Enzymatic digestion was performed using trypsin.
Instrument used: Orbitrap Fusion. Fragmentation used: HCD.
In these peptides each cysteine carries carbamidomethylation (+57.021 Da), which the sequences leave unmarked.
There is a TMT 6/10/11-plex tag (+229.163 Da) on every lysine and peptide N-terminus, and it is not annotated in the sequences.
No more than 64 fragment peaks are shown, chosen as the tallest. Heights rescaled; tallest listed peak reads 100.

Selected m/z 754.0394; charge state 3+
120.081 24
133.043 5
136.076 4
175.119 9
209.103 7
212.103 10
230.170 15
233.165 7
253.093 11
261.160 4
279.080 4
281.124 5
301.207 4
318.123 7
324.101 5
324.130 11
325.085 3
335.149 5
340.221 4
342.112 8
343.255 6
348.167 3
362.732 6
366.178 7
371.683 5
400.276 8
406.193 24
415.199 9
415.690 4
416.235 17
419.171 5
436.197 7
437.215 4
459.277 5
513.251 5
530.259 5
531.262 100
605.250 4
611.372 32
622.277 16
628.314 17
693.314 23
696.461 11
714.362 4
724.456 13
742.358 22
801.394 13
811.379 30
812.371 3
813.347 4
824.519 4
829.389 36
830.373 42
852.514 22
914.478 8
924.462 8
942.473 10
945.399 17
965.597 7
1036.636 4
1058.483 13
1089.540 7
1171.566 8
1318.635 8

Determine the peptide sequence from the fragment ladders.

For precursor m/z 754.0394 and charge 3+: neutral mass 2259.096 Da.

y series | from C-terminus | start H2O + H+ (19.018):
y1 175.119: +156.101 = R
y2 335.149: +160.030 = C(+57.02)
y3 436.197: +101.048 = T
y4 622.277: +186.080 = W
y5 693.314: +71.037 = A
y6 830.373: +137.059 = H
y7 945.399: +115.026 = D
y8 1058.483: +113.084 = L/I
y9 1171.566: +113.083 = L/I
y10 1318.635: +147.069 = F
The gap from the last y ion to the whole peptide (MH+) is 941.47, which corresponds to a gap of unknown composition

In the b series, reading runs from the N-terminus and begins at a proton (1.007):
b1 301.207: +300.200 = A with the terminal +229.16
b2 416.235: +115.028 = D
b3 531.262: +115.027 = D
b4 628.314: +97.052 = P
b5 742.358: +114.044 = N
b6 829.389: +87.031 = S
b7 942.473: +113.084 = L/I
b8 1089.540: +147.067 = F

The peptide that matches is ADDPNSIFLIDHAWTCR, with a calculated mass of 2259.095 Da. These steps cannot tell L from I.

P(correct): 99%
Fragment matches: 175.119 = y1 +R | 335.149 = y2 +C | 436.197 = y3 +T | 622.277 = y4 +W | 693.314 = y5 +A | 830.373 = y6 +H | 415.690 = y6 2+ | 945.399 = y7 +D | 1058.483 = y8 +I | 1171.566 = y9 +L | 1318.635 = y10 +F | 301.207 = b1 +A | 416.235 = b2 +D | 531.262 = b3 +D | 628.314 = b4 +P | 742.358 = b5 +N | 829.389 = b6 +S | 942.473 = b7 +I | 1089.540 = b8 +F | 318.123 = y2-NH3 | 419.171 = y3-NH3 | 605.250 = y4-NH3 | 813.347 = y6-NH3 | 513.251 = b3-H2O | 811.379 = b6-H2O | 924.462 = b7-H2O | 714.362 = a5 | 801.394 = a6 | 914.478 = a7 | 209.103 = int HA | 212.103 = int PN | 233.165 = int IF-CO | 253.093 = int DH | 261.160 = int IF | 324.130 = int DHA | 366.178 = int IDH | 437.215 = int IDHA | 120.081 = imm F | 133.043 = imm C(cam) | 230.170 = cleaved tag